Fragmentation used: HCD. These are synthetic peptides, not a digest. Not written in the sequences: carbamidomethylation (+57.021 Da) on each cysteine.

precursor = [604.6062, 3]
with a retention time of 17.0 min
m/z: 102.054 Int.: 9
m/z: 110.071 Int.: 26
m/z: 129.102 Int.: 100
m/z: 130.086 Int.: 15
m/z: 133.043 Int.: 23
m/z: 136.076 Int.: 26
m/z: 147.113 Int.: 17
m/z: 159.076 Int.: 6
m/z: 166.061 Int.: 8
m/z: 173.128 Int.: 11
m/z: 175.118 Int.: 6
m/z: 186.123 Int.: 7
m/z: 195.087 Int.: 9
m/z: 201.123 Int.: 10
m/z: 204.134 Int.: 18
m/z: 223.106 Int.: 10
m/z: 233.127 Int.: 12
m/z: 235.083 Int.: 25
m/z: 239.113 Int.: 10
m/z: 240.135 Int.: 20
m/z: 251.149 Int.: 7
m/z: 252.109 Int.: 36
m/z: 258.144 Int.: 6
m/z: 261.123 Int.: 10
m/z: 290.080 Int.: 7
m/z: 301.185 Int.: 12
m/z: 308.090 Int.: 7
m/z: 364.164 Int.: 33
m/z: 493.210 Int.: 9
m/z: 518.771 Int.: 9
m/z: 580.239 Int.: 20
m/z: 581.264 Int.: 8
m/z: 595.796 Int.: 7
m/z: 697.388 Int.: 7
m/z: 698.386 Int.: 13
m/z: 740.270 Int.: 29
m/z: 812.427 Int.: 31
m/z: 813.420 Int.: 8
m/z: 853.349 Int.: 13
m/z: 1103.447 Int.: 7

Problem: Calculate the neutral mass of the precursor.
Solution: Taking the proton mass 1.00728 off the m/z and then multiplying by 3 gives 1810.797 Da.

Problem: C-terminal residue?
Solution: Lysine, symbol K.

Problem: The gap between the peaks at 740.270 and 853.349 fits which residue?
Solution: It works out to 113.079, which fits leucine or isoleucine (L/I) (residue mass 113.084).

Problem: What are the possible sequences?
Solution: NHTVEKSYLCSECGK (prob. 99%)

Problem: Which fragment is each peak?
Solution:
129.10: y1-H2O
252.11: b2
364.16: y3
740.27: y6
136.08: Imm-Y
110.07: Imm-H
235.08: b2-NH3
133.04: Imm-C(cam)
580.24: y5
240.14: int(EK-H2O)
204.13: y2
147.11: y1
130.09: y1-NH3
853.35: y7
173.13: int(TV-CO)
201.12: int(TV)
239.11: int(HT)
102.05: Imm-E
493.21: y4
581.26: b5
1103.45: y9
290.08: int(EC)
186.12: y2-H2O
258.14: int(EK)

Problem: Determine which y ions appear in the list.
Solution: y1, y2, y3, y4, y5, y6, y7 and y9.